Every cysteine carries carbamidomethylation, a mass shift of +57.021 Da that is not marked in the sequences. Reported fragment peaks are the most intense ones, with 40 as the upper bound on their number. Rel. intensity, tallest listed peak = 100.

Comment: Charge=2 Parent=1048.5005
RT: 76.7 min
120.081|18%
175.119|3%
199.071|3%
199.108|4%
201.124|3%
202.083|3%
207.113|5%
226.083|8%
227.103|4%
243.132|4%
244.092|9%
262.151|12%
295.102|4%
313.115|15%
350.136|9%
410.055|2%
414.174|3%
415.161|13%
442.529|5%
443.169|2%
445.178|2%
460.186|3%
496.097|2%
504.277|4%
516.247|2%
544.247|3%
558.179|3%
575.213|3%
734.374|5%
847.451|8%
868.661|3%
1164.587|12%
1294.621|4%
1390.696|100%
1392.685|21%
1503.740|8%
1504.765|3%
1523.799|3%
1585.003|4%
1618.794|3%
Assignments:
y1 +R 175.119
y2 +S 262.151
y4 +LE 504.277
y6 +TE 734.374
y7 +L 847.451
y10 +SMV 1164.587
y12 +PE 1390.696
y14 +DL 1618.794
b2 +EN 244.092
b2-H2O 226.083
b3-H2O 313.115
b4-H2O 460.186
b5-H2O 575.213
internal PE-CO 199.108
internal NS 202.083
internal PE 227.103
internal EL 243.132
internal SFD 350.136
internal PESM 445.178
internal PESMV 544.247
immonium F 120.081
Candidate: ENSFDLPESMVLTELESR, 99%
Modified residues: none; Molecular formula: C89H142N22O34S; Intensity explained: 72%; Cleavages seen: 9 of 17; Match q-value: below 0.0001; Observed mass: 2094.986 Da; Residues the ladder does not order: E1-N2, S3-F4, D5-L6, P7-E8, S9-V11, T13-E14, L15-E16

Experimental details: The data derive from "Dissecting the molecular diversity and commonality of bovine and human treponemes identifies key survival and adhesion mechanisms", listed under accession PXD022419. The sample: material: cell pellet. The peptides come from proteins digested with trypsin. Spectra from Q Exactive.